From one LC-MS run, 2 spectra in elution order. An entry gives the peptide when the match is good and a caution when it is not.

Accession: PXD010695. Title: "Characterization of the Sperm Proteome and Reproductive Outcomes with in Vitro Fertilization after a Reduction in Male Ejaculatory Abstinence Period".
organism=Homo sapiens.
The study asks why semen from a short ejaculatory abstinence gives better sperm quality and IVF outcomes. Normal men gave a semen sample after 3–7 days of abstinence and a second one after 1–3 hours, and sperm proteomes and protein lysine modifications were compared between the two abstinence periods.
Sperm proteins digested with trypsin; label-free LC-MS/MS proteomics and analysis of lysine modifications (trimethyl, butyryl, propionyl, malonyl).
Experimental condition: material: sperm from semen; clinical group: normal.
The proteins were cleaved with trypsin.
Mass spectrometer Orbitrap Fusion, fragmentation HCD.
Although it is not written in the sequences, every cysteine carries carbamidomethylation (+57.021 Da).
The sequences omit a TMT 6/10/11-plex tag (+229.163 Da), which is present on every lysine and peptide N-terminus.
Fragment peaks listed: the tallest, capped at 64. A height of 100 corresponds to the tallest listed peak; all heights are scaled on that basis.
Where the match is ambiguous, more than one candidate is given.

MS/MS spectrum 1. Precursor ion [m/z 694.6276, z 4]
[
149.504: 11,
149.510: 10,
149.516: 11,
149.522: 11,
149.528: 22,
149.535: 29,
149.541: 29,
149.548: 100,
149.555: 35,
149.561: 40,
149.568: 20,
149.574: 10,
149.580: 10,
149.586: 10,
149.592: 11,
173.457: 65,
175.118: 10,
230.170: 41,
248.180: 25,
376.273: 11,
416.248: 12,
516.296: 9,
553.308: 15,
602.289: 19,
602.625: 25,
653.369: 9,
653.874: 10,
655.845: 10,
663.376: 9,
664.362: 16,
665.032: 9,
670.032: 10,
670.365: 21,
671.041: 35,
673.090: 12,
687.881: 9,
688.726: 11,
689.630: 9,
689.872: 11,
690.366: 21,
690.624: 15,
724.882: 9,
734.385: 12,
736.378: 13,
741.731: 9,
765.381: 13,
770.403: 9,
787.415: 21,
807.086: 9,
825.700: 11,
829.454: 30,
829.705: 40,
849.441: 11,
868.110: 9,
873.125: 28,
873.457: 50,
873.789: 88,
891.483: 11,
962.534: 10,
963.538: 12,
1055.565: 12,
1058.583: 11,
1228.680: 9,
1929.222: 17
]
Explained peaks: -
Best hit: not identified

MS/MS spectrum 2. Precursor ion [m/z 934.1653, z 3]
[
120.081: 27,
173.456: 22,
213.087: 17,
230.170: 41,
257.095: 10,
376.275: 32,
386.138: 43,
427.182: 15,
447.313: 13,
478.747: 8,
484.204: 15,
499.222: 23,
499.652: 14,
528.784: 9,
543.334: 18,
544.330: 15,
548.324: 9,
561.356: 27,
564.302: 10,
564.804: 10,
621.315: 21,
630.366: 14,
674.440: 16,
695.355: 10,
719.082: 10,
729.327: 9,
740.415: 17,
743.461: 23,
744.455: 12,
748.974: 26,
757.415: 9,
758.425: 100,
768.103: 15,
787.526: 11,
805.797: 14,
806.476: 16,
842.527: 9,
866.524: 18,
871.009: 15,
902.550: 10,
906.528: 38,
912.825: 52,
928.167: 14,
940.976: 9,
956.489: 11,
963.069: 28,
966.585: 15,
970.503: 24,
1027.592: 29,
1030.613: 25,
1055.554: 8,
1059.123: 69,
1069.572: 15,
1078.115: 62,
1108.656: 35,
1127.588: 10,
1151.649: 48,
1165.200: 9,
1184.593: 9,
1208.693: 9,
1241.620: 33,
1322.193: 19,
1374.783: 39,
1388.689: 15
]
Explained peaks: -
Best hit: not identified